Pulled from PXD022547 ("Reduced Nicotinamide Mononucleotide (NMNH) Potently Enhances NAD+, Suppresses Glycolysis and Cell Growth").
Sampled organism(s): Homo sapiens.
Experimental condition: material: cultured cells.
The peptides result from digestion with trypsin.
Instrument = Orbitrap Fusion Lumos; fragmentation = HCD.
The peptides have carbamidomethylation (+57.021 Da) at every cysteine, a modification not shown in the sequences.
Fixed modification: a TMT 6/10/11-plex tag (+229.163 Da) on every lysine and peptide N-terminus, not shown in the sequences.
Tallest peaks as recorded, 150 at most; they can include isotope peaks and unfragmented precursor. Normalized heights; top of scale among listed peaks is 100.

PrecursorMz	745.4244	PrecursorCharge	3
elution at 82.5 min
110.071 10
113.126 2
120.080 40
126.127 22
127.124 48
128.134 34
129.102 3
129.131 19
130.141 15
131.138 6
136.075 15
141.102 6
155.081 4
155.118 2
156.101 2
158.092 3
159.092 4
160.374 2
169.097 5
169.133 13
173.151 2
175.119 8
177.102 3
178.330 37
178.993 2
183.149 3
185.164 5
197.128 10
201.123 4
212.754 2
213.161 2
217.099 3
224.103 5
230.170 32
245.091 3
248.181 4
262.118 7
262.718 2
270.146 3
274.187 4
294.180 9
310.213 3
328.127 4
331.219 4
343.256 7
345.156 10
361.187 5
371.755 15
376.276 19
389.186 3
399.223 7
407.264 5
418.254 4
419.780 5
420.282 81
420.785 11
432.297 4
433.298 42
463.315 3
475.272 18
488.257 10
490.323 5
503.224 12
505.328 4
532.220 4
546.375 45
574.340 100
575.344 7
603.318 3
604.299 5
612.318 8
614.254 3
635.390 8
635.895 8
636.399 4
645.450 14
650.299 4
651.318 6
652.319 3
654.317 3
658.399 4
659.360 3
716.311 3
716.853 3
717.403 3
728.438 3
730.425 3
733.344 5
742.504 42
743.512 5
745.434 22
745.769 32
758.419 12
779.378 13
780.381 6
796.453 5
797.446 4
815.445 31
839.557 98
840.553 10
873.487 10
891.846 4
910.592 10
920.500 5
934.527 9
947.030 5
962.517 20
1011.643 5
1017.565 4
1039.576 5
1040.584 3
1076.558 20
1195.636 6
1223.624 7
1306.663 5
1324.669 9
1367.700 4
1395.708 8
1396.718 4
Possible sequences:
1. TSGVPSGFNFTAPPVLGK (prob. 99%)
Modifications: only the fixed ones | Molecular formula: C98[13C]8H166N22[15N]2O28 | Precursor error: +0.1 ppm | Matched intensity: 67% | Bond coverage: 15 of 17 | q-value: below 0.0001 | From protein: Nuclear pore complex protein Nup214 (NUP214, P35658) | Residues: 1365-1382 | Organism: Homo sapiens
Explained peaks: imm. F at 120.08, reporter at 126.13, reporter at 127.12, reporter at 128.13, reporter at 129.13, reporter at 130.14, reporter at 131.14, AP-28 internal at 141.10, AP internal at 169.10, VP-28 internal at 169.13, VL-28 internal at 185.16, VP internal at 197.13, VL internal at 213.16, intact tag at 230.17, FN internal at 262.12, TAP internal at 270.15, PPV internal at 294.18, PVL internal at 310.21, b(1) at 331.22, y(5)(2+) at 371.76, y(1) at 376.28, PPVL internal at 407.26, b(2) at 418.25, y(6)(2+) at 420.28, y(6)(2+) isotope at 420.79, y(2) at 433.30, b(3) at 475.27, PSGFN internal at 503.22, b(4) at 574.34, b(4) isotope at 575.34, y(4) at 645.45, a(6) at 730.43, y(5) at 742.50, y(5) isotope at 743.51, b(6) at 758.42, b(7) at 815.45, y(6) at 839.56, y(6) isotope at 840.55, y(7) at 910.59, b(8) at 962.52, y(8) at 1011.64, b(9) at 1076.56, a(10) at 1195.64, b(10) at 1223.62, b(11)-18 at 1306.66, b(11) at 1324.67, b(12) at 1395.71, b(12) isotope at 1396.72